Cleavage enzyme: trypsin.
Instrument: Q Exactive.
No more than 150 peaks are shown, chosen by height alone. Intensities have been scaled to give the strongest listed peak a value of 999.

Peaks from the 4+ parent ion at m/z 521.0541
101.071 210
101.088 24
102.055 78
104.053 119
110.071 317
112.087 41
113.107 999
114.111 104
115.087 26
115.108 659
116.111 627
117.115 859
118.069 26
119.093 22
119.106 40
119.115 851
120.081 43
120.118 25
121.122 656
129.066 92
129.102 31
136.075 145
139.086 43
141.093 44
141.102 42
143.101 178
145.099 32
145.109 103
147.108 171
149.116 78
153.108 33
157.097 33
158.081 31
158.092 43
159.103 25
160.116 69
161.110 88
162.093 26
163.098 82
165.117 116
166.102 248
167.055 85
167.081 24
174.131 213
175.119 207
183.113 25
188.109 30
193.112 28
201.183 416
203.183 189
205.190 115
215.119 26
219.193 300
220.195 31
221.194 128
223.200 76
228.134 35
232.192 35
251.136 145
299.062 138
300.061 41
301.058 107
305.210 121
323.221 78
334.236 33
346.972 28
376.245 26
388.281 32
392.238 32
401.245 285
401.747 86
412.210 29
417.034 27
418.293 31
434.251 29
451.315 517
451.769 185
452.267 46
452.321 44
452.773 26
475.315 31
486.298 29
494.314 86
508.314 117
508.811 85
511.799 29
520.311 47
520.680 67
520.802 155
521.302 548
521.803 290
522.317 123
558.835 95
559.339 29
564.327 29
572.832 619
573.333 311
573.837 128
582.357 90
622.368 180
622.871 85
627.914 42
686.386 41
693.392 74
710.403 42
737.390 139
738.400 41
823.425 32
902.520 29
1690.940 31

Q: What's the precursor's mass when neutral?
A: (m/z − 1.00728) × 4 = 2080.187 Da.

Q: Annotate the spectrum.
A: 451.315 y1 +K(+304.21) | 582.357 y2 +M | 710.403 y3 +Q | 401.245 b4^2 | 902.520 b5 +T | 451.769 b5^2 | 508.314 b6^2 +I | 572.832 b7^2 +E | 622.368 b8^2 +V | 686.386 b9^2 +Q | 693.392 y3-17 | 392.238 b4-18^2 | 564.327 b7-17^2 | 101.071 imm(Q) | 102.055 imm(E) | 104.053 imm(M) | 112.087 imm(R-17) | 305.210 intact tag | 113.107 tag reporter | 114.111 tag reporter | 115.108 tag reporter | 116.111 tag reporter | 117.115 tag reporter | 119.106 tag reporter | 119.115 tag reporter | 120.118 tag reporter | 121.122 tag reporter | 401.747 b4^2 M+1 | 452.267 b5^2 M+1 | 452.321 y1 M+1 | 508.811 b6^2 M+1 | 573.333 b7^2 M+1 | 573.837 b7^2 M+2 | 622.871 b8^2 M+1

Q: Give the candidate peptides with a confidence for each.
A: RK(+304.21)PDTIEVQQMK(+304.21)
Conf.: 0.99

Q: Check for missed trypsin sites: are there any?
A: 1 altogether: after R1.

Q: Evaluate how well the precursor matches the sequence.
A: The computed m/z is 521.0554; the error is therefore -2.5 ppm.

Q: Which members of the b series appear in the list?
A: b4, b5, b6, b7, b8 and b9.